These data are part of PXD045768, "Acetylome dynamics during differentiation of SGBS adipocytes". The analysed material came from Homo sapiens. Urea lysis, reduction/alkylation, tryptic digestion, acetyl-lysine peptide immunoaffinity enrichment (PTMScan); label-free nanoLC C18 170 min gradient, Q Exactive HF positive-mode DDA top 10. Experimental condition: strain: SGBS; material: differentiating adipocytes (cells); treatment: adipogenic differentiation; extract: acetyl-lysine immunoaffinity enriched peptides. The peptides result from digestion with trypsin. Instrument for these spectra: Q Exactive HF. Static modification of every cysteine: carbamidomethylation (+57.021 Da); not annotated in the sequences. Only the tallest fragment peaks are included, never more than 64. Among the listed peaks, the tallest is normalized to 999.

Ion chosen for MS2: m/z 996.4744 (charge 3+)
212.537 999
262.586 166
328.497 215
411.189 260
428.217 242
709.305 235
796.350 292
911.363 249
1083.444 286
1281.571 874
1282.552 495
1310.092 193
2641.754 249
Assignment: QEK(+42.01)PAEKPAETPVATSPTATDSTSGDSSR
Assignment confidence: 55%
Close rivals: none close
Peaks accounted for: b3-NH3 411.189 | b3 428.217 | y7 709.305 | y8 796.350 | y9 911.363 | y11 1083.444 | y13 1281.571